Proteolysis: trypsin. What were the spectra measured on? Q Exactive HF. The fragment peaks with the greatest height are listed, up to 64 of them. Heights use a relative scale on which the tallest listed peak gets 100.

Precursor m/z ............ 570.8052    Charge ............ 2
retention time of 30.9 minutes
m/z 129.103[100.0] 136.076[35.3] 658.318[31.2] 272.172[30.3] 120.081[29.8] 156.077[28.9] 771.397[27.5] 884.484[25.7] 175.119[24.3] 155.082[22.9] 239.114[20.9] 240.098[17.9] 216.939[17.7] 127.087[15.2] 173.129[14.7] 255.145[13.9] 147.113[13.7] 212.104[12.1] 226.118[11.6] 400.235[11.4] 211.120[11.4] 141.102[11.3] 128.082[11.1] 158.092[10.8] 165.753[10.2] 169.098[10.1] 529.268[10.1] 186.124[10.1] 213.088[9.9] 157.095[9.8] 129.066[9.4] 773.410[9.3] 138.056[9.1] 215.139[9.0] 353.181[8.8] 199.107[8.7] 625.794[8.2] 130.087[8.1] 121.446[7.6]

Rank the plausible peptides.
* QQLLEEQPR: confident

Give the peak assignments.
y1 at 175.12; y2 at 272.17; y3 at 400.24; y4 at 529.27; y5 at 658.32; y6 at 771.40; y7 at 884.48; y1-NH3 at 158.09; y2-NH3 at 255.15; b2-H2O at 239.11; b2-NH3 at 240.10; b3-NH3 at 353.18